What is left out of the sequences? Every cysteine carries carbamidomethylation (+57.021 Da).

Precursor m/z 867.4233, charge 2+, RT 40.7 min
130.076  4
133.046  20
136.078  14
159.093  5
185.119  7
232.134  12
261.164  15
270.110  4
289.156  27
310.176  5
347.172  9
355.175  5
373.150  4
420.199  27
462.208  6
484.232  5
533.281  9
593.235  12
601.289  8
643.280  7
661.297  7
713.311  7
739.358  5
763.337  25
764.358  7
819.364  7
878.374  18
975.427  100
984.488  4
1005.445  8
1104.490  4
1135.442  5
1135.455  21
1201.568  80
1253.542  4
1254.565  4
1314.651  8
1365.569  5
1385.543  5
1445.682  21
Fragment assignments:
y10: 1201.568
y3: 420.199
y2: 289.156
b12: 1445.682
b4: 533.281
y10++: 601.289
b11: 1314.651
Imm-W: 159.093
Suggested sequence: AFWKGAPLPCWMNR (tentative)
Precursor neutral mass: 1732.832 Da

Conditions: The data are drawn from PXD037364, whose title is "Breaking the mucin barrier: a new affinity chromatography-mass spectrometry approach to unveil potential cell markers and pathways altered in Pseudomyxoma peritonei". Species listed for the study: Homo sapiens and Trypanosoma cruzi cruzi. Mucin homogenised, Con A then albumin/IgG depletion columns, acetone precipitation, EasyPep trypsin digestion; nanoLC on TripleTOF 6600+, pooled DDA runs for spectral library, samples by SWATH DIA. Protein digestion was performed with trypsin. Spectra were acquired on TripleTOF 6600.